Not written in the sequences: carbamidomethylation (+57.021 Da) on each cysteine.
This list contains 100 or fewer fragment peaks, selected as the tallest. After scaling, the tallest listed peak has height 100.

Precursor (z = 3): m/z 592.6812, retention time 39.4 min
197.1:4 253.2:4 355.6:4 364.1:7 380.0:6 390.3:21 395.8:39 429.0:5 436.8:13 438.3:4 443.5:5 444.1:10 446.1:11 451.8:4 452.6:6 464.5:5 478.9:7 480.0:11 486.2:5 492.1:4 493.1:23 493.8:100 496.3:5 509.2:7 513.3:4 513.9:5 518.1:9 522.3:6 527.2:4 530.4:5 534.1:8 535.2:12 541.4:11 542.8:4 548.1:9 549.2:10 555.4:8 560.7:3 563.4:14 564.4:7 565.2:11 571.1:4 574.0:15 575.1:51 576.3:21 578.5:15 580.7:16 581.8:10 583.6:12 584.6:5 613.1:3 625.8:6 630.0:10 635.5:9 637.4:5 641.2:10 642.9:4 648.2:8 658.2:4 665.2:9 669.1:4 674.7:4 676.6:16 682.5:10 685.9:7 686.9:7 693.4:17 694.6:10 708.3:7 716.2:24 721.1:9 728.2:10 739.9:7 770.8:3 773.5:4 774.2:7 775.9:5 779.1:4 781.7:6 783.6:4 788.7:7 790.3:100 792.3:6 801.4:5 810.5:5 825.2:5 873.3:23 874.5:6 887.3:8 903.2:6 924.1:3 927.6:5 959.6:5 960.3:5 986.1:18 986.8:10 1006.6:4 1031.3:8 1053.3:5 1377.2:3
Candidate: VVRGGGTFVIPVFQTAK
Estimated confidence: 0.99
Formula: C83H134N22O21; Precursor mass error: +7.0 ppm; Explained intensity: 35%; Backbone bonds with an ion: 7 of 16; Organism: Trichococcus patagoniensis; Precursor neutral mass: 1775.022 Da
Peak annotations: y(6) (693.4), y(7) (790.3), y(7)++ (395.8), y(10)++ (575.1), y(11)++ (625.8), b(8) (774.2), b(9) (873.3), b(10)++ (493.8), b(13)++ (665.2), b(6)-NH3 (509.2), b(9) 13C (874.5)

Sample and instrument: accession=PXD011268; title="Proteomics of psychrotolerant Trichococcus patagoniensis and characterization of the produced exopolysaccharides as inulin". Biological source: Trichococcus patagoniensis. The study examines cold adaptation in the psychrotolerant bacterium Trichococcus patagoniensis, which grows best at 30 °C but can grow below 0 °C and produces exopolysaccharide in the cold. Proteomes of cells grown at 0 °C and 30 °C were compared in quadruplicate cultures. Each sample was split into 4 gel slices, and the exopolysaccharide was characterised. Sample conditions: strain: DSM 18806T; material: cells; treatment: growth at 0 °C; extract: French press lysate, in-gel tryptic digest; fraction: gel slice b. enzyme=trypsin. The fragmentation method was CID, and the measurements were made on LTQ Orbitrap. Fragment masses are of low resolution, good to about 0.5 m/z.